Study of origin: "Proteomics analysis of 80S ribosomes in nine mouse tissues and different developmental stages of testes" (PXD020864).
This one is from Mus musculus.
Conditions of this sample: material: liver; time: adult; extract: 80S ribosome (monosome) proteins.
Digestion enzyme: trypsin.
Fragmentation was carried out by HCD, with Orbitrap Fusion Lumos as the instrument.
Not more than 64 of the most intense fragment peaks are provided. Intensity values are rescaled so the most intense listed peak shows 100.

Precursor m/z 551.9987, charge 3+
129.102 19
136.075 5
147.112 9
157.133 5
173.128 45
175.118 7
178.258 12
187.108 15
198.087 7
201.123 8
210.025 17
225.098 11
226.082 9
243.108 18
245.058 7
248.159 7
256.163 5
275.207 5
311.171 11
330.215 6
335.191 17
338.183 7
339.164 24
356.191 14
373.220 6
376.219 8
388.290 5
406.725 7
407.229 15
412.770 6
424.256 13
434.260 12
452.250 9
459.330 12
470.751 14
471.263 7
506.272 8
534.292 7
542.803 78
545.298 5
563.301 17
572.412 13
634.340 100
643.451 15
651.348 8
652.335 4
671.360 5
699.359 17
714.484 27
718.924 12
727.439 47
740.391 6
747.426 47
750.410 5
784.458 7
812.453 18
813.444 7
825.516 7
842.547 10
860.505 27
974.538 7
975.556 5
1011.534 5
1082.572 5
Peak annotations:
* 129.102 = y_1-18
* 147.112 = y_1
* 173.128 = a_2
* 201.123 = b_2
* 256.163 = int. AAI
* 275.207 = y_2
* 388.290 = y_3
* 406.725 = b_7^2
* 459.330 = y_4
* 470.751 = b_8^2
* 471.263 = b_4
* 506.272 = b_9^2
* 572.412 = y_5
* 643.451 = y_6
* 671.360 = a_6
* 699.359 = b_6
* 714.484 = y_7
* 718.924 = y_13-17^2
* 727.439 = y_13^2
* 812.453 = b_7
* 825.516 = y_8-17
* 842.547 = y_8
* 1011.534 = b_9
* 1082.572 = b_10
Ranked matches:
  SINRPMLQAAIALKK (very high, 99%)
Modifications: none
Theoretical neutral mass: 1652.9760 Da
Intensity explained: 35%
Cleavages seen: 11 of 14
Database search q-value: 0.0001
Species: Mus musculus
Observed mass: 1652.974 Da
Order not shown by the fragments: S1-I2, N3-R4, P5-M6
Probable second peptide in the scan: QNLIAEVSTK/2 at m/z 551.81, with b_2 243.108, y_2 248.159, y_3 335.191, b_3 356.191, y_4 434.260, y_5 563.301, y_6 634.340, y_7 747.426, y_8 860.505